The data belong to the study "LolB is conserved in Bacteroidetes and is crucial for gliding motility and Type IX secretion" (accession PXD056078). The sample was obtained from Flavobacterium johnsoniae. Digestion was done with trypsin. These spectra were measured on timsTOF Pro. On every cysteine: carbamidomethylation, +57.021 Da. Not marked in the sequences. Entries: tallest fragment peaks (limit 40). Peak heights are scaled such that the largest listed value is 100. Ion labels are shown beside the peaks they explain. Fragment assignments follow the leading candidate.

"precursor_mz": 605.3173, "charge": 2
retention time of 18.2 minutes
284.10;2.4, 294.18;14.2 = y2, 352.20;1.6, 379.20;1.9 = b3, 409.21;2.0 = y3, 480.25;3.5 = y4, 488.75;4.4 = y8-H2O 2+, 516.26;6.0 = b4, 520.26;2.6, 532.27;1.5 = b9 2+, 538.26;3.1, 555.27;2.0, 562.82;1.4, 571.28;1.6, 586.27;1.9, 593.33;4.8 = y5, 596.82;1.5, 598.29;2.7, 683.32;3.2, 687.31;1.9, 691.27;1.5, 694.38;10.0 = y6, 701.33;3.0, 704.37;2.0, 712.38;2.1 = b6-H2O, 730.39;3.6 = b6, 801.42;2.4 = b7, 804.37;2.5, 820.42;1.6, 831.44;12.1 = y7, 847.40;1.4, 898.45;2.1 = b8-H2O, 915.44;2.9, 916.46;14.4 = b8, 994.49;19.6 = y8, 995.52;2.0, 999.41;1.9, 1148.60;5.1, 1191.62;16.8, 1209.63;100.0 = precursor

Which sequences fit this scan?
SKYHTIADFK
Posterior probability: 99%

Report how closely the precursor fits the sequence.
The m/z should be 605.3168 in theory, so the error is +0.9 ppm.